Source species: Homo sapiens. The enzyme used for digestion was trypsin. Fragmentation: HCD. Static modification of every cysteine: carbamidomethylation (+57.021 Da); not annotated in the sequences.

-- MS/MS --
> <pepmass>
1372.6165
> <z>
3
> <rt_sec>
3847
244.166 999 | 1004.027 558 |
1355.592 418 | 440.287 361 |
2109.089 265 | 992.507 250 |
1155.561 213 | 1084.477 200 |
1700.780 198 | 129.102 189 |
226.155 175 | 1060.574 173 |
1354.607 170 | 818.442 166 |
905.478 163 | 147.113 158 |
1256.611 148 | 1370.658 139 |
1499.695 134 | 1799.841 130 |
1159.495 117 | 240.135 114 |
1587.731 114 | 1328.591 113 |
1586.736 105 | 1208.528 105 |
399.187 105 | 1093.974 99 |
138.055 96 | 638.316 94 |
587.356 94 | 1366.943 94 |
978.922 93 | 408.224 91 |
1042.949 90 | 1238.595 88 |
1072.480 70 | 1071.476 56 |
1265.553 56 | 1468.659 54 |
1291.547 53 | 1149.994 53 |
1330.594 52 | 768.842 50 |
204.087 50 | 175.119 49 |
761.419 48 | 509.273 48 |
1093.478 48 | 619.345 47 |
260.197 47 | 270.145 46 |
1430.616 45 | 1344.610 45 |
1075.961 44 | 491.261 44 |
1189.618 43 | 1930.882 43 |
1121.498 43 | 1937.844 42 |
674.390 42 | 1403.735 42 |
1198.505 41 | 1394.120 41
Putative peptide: (-17.03)-QKPATETSMNTASHSLCEQTMVNSENTYSSGSSFPVPK (0.99)
Modifications: cyclisation to pyroglutamate on the N-terminus
Calculated monoisotopic mass: 4114.8194 Da
Error: +2.0 ppm
Matched intensity: 69%
Bond coverage: 25 of 37
Precursor neutral mass: 4114.828 Da
Labelled peaks: 244.166 [y2], 440.287 [y4], 992.507 [y10], 1155.561 [y11], 1084.477 [b20-H2O++], 1700.780 [y16], 129.102 [y1-H2O], 226.155 [y2-H2O], 818.442 [y8], 905.478 [y9], 147.113 [y1], 1256.611 [y12], 1370.658 [y13], 1499.695 [y14], 1799.841 [y17], 240.135 [b2], 1587.731 [y15 isotope], 1586.736 [y15], 1208.528 [b22++], 399.187 [internal-PATE], 1093.974 [b20++ isotope], 638.316 [b6], 587.356 [y5], 1366.943 [precursor-NH3+++], 978.922 [b18++], 408.224 [b4], 1042.949 [b19++], 1238.595 [y12-H2O], 1072.480 [b10 isotope], 1071.476 [b10], 1265.553 [b23++], 1149.994 [b21-H2O++], 1330.594 [b13], 768.842 [b15-H2O++], 761.419 [y7], 509.273 [b5], 1093.478 [b20++], 270.145 [internal-PAT], 1430.616 [b26++], 491.261 [b5-H2O], 1930.882 [y18], 674.390 [y6]